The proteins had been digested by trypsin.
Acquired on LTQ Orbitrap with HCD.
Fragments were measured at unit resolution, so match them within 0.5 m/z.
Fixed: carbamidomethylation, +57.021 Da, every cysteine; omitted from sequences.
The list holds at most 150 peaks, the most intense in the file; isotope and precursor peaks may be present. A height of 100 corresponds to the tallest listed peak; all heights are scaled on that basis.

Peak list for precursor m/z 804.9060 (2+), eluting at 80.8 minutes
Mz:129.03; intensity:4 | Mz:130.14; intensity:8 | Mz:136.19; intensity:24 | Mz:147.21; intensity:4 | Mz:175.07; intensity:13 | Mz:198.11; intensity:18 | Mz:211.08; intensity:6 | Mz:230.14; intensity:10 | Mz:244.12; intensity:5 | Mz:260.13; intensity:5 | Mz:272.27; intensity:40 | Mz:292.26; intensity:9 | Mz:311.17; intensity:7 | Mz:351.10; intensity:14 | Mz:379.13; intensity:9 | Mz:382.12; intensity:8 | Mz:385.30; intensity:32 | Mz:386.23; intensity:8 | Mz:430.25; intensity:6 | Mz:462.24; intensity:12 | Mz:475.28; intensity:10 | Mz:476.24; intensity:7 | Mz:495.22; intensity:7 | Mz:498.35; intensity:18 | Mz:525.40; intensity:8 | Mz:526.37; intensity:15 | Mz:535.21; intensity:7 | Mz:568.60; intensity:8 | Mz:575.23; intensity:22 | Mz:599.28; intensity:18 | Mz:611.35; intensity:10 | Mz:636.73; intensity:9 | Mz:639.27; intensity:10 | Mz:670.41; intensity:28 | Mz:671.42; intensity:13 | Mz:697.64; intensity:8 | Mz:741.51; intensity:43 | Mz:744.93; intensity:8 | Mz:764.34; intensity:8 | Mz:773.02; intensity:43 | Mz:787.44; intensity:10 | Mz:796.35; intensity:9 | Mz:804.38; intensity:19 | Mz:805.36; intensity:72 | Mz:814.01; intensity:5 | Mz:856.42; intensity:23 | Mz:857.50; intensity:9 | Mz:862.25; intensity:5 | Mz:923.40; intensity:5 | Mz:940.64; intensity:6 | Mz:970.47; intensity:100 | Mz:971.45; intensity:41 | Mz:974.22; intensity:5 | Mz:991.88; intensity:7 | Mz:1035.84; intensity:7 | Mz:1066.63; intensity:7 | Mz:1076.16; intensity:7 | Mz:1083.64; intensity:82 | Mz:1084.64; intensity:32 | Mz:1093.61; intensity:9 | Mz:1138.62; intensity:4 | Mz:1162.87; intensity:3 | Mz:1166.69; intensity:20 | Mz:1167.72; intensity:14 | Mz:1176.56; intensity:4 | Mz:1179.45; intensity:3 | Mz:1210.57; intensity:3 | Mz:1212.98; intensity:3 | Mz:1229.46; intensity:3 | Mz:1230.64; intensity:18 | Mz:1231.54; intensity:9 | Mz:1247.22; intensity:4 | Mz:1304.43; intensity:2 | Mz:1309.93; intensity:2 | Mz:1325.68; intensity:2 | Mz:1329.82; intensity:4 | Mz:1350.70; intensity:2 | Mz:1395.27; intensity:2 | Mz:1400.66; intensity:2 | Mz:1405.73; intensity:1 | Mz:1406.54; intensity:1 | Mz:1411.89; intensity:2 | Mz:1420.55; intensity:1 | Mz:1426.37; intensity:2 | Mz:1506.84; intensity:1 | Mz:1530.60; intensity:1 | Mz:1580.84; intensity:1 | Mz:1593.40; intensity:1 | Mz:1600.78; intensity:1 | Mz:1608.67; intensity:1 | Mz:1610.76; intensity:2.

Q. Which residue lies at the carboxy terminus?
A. Arginine, written R.

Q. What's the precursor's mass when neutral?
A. In daltons, 1607.797, from (m/z − 1.00728) × 2.

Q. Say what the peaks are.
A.
175.07: y1 +R
272.27: y2 +P
385.30: y3 +L
498.35: y4 +I
599.28: y5 +T
670.41: y6 +A
741.51: y7 +A
856.42: y8 +D
970.47: y9 +N
1083.64: y10 +I
1230.64: y11 +M(ox)
697.64: y12(2+) +Y
379.13: b4
526.37: b5 +M(ox)
639.27: b6 +I
1066.63: y10-NH3
198.11: b3-H2O
1093.61: b11-H2O
351.10: a4
611.35: a6
136.19: imm. Y
386.23: y3 iso1
671.42: y6 iso1
857.50: y8 iso1
971.45: y9 iso1
1084.64: y10 iso1
1231.54: y11 iso1

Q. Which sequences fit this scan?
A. GSAYM(ox)INDAATILPR 0.99